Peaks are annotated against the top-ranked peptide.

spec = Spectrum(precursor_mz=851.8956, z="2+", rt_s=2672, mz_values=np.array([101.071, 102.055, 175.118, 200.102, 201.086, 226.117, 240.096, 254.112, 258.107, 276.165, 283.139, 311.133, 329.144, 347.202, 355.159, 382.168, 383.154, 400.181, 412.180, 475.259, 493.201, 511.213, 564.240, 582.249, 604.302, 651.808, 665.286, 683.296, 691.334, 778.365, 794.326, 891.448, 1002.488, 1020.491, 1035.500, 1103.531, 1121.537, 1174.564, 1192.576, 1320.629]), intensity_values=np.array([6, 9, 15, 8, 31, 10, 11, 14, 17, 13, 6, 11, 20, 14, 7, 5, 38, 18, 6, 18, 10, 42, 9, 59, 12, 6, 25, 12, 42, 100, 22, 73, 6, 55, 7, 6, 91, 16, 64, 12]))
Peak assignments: 175.118 y(1) | 276.165 y(2) | 347.202 y(3) | 475.259 y(4) | 604.302 y(5) | 691.334 y(6) | 778.365 y(7) | 891.448 y(8) | 1020.491 y(9) | 1121.537 y(10) | 1192.576 y(11) | 1320.629 y(12) | 254.112 b(3) | 383.154 b(4) | 511.213 b(5) | 582.249 b(6) | 683.296 b(7) | 1002.488 y(9)-18 | 1103.531 y(10)-18 | 1174.564 y(11)-18 | 651.808 y(12)-18(2+) | 493.201 b(5)-18 | 564.240 b(6)-18 | 665.286 b(7)-18 | 794.326 b(8)-18 | 226.117 a(3) | 355.159 a(4) | 200.102 QA internal | 201.086 AE internal | 240.096 EQ-18 internal | 258.107 EQ internal | 311.133 AEQ-18 internal | 329.144 AEQ internal | 400.181 AAEQ internal | 101.071 imm. Q | 102.055 imm. E
Interpretation: [-17.0265]-QAAEQATELSSEQATR
How sure: 99%
Monoisotopic mass: 1701.7806 Da | Share of listed intensity explained: 97% | Bond coverage: 13 of 15 | Source protein: PTS system fructose-specific EIIB'BC component (fruA, Q9KM72) | Position in protein: 97-112 | Species: Vibrio cholerae | Order not fixed by the main ion series: Q1-A3

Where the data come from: Sample origin: Vibrio cholerae O1 biovar El Tor str. N16961. The sample: material: cell lysate immunoprecipitate; genotype: wild type with SPA-tagged vcdP over-expression plasmid; treatment: anti-FLAG pull-down; medium: LB; time: mid-log phase. The proteins were cleaved with trypsin. The peptide ions were fragmented by HCD; the mass spectrometer was Q Exactive Plus.